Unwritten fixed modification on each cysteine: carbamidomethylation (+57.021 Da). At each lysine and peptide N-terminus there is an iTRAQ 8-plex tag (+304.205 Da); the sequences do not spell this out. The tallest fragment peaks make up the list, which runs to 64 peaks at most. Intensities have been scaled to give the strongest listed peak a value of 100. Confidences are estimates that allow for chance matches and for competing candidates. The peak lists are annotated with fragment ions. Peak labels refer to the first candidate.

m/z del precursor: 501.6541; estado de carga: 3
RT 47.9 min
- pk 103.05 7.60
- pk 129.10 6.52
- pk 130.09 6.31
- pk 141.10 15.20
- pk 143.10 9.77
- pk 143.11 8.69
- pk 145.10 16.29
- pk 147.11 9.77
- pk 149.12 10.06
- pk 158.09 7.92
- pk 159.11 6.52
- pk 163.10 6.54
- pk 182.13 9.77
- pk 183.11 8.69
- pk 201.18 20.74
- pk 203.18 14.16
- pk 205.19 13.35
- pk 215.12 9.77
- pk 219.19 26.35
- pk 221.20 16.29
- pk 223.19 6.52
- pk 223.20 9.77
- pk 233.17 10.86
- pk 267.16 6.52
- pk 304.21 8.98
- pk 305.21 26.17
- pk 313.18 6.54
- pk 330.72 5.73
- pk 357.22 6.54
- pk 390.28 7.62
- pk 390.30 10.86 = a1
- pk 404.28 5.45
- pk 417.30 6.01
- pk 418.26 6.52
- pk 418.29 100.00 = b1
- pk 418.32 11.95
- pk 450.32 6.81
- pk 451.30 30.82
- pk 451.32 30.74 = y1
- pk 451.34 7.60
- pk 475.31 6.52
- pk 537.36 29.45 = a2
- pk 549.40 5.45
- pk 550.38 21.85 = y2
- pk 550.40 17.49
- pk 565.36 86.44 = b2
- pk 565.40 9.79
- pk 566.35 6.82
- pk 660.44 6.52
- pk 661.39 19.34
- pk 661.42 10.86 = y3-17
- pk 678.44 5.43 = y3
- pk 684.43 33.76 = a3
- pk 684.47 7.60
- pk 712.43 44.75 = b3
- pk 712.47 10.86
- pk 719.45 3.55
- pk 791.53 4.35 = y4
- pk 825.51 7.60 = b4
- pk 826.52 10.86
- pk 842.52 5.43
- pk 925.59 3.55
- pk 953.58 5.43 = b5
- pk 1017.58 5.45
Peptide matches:
- LFFLQVK	very high, 99%
Formula: C60[13C]14H119N15[15N]2O15
Error: -5.1 ppm
Share of listed intensity explained: 43%
Observed mass: 1501.940 Da

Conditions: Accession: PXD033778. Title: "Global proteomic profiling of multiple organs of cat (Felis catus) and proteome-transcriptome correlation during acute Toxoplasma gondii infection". Organism(s): Felis catus. The protein sample was treated with trypsin for digestion. The peptides were measured on TripleTOF 5600.